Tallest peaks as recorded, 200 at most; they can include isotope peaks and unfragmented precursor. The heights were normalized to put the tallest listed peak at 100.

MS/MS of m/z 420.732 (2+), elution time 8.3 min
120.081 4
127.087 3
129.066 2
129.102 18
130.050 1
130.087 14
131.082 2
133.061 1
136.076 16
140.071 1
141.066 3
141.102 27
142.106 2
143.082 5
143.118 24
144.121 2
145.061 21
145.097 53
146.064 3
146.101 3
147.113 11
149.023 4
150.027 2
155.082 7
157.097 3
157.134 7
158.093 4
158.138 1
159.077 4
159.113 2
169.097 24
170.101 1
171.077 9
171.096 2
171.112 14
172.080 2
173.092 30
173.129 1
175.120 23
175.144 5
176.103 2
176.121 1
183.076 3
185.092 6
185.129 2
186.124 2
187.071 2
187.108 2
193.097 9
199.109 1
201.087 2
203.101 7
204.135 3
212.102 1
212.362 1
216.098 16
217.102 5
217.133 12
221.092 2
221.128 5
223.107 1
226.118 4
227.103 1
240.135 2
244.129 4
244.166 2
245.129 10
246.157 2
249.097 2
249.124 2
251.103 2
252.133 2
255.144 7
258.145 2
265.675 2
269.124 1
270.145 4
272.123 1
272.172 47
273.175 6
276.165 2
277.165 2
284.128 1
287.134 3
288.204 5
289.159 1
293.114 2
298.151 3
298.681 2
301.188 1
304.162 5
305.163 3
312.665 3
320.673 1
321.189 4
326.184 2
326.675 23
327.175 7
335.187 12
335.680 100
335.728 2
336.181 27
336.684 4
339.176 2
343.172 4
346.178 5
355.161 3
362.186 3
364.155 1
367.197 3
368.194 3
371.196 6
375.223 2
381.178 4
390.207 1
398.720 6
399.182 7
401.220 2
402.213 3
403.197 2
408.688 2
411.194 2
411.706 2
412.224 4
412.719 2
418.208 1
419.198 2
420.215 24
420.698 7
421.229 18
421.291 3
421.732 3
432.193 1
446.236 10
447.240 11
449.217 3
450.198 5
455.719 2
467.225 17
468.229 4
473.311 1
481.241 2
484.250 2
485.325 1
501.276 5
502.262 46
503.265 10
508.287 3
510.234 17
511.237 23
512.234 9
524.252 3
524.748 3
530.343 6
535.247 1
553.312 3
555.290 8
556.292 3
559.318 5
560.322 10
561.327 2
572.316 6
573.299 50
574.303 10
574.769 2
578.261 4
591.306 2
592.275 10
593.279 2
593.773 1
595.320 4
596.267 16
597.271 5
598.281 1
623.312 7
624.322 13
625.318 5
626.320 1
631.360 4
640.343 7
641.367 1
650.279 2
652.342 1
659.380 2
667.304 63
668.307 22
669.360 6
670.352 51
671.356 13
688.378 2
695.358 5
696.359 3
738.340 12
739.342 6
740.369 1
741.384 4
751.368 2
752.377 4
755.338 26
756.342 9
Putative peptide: VAPATQ(+0.98)PR (almost certain)
Formula: C36H61N11O12 | Share of listed intensity explained: 34% | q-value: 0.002 | Precursor neutral mass: 839.449 Da | Order not fixed by the main ion series: T5-Q6
Fragment matches:
a2 143.118
a2+i 144.121
y1-NH3 158.093
b2 171.112
y1 175.120
y1+i 176.121
int. APA 240.135
int. PAT-H2O 252.133
y2-NH3 255.144
int. PAT 270.145
y2 272.172
y2+i 273.175
b4-H2O 321.189
y6-H2O²⁺ 326.675
y6-H2O²⁺+i 327.175
y6²⁺ 335.680
y6²⁺+i 336.181
y6²⁺+2i 336.684
y7²⁺ 371.196
y4-H2O 484.250
y4 502.262
y4+i 503.265
y5-H2O 555.290
y5-H2O+i 556.292
y5 573.299
y5+i 574.303
y6-H2O 652.342
y6 670.352
y6+i 671.356
y7 741.384

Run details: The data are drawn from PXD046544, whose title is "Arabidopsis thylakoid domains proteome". The origin of the sample is Arabidopsis thaliana. Recorded for this sample: strain: Col-0; genotype: wild type; material: thylakoid stroma lamellae fraction. Digestion: trypsin. Spectra were acquired by HCD fragmentation; the instrument was Q Exactive.